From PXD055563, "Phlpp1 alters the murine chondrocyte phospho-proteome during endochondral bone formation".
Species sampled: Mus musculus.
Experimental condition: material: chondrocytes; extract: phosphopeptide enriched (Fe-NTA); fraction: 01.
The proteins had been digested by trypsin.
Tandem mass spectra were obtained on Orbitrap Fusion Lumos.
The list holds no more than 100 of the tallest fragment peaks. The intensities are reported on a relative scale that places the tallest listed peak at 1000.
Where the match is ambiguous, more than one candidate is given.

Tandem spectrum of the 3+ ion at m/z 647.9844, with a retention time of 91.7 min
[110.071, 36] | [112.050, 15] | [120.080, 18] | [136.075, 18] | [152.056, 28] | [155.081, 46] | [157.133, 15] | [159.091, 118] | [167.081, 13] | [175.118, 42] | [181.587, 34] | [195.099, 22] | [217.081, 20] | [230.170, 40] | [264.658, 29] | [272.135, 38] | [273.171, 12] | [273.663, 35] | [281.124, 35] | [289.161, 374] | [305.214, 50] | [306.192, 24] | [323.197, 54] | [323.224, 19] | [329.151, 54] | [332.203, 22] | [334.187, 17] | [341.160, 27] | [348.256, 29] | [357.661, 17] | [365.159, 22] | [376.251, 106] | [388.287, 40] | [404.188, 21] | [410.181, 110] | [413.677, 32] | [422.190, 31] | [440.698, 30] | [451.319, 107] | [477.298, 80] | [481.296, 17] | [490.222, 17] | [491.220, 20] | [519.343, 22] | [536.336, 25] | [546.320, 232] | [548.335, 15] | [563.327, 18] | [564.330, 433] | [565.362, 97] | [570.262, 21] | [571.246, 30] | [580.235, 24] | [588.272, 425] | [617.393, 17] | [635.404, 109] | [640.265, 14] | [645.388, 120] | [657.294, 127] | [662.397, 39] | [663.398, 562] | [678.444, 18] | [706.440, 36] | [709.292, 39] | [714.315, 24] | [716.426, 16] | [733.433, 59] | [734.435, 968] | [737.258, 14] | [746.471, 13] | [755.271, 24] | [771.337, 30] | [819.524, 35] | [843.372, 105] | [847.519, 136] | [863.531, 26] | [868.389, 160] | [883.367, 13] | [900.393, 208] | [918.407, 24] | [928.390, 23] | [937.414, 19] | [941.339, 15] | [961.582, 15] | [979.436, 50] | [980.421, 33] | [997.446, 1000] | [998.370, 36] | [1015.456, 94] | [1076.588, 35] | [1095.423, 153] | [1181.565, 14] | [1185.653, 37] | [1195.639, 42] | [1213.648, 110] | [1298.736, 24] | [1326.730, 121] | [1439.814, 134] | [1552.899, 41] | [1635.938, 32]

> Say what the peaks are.
y9-H3PO4 997.446, b5 734.435, b4 663.398, b3 564.330, y5 588.272, y2 289.161, b3-H2O 546.320, y8-H3PO4 900.393, y9 1095.423, b6 847.519, y6-H3PO4 657.294, b4-H2O 645.388, Imm-W 159.091, a4 635.404, b1 376.251, y7-H3PO4 843.372, b2 477.298, y6-H3PO4^2 329.151, intact tag 305.214, internal PG 155.081, y1 175.118, y2-NH3 272.135, a5 706.440, y8 998.370, a6 819.524, y7-H3PO4^2 422.190, y5-NH3 571.246, a1 348.256, internal PGW 341.160, a3 536.336, y6 755.271, y5-H2O 570.262, y3 404.188, y4 491.220, b5-H2O 716.426, y11-H3PO4 1181.565, y6-H2O 737.258

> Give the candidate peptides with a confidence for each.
{"[+304.2071]-ATSVALPGWS[+79.9663]PSDNR": "very strong, 99%"}

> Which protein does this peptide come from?
Serine/threonine-protein kinase N2 (Pkn2, Q8BWW9), residues 350 to 364.

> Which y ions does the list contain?
y1, y2, y3, y4, y5, y6, y8 and y9.

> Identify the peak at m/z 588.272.
The m/z 588.272 peak is y5, meaning the last 5 residues (PSDNR), charge 1+.